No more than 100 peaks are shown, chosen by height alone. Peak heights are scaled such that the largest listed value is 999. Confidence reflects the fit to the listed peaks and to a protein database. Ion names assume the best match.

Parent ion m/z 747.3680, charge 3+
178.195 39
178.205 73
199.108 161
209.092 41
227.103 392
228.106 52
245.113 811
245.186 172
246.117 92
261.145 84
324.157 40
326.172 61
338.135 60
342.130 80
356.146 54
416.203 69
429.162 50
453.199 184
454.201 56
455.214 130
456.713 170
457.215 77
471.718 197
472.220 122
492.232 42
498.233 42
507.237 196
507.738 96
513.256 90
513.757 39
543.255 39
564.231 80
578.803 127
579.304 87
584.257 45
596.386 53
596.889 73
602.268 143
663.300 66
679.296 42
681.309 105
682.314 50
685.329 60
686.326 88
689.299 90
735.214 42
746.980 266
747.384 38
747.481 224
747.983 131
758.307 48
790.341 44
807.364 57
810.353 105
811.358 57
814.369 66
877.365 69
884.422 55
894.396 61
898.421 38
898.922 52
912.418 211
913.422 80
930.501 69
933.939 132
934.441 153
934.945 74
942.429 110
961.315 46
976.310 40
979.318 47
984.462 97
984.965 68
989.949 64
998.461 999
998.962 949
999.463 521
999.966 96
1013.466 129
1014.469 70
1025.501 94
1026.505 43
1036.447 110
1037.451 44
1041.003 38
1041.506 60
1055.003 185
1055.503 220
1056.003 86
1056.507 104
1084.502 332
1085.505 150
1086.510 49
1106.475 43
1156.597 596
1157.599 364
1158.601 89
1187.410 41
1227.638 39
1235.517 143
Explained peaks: y2 245.186 | y9 930.501 | y11 1156.597 | y11^2+ 578.803 | y12 1227.638 | b7 685.329 | b8 814.369 | b9 942.429 | b9^2+ 471.718 | b10 1013.466 | b10^2+ 507.237 | b11 1084.502 | b18^2+ 898.421 | b19^2+ 933.939 | b20^2+ 998.461 | b21^2+ 1055.003 | b10-H2O^2+ 498.233 | b20-NH3^2+ 989.949 | a11 1056.507 | b9^2+ iso1 472.220 | b10^2+ iso1 507.738 | y11^2+ iso1 579.304 | b18^2+ iso1 898.922 | b19^2+ iso1 934.441 | b19^2+ iso2 934.945 | b20^2+ iso1 998.962 | b20^2+ iso2 999.463 | b20^2+ iso3 999.966 | b10 iso1 1014.469 | b21^2+ iso1 1055.503 | b21^2+ iso2 1056.003 | b11 iso1 1085.505 | b11 iso2 1086.510 | y11 iso1 1157.599 | y11 iso2 1158.601
Candidate: ALGRGDDEQAAPESGRNAAELI
Estimated probability: 99%
Modified residues: none; Elemental formula: C91H150N30O36; Calculated mass: 2239.0829 Da; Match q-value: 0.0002; Taxon: Physcomitrium patens; Measured neutral mass: 2239.082 Da
Likely also present: AGVSTNNYSPDELE (2+, m/z 748.33): y2 261.145 | y5 602.268 | y6 689.299 | b8 807.364 | b9 894.396 | b11 1106.475 | b12 1235.517

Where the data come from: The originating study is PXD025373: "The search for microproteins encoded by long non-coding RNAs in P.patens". Biological source: Physcomitrium patens. Conditions of this sample: material: gametophore; extract: endogenous peptides. The spectra come from peptides that were not subjected to protease digestion. Instrument and fragmentation method: Q Exactive HF, HCD.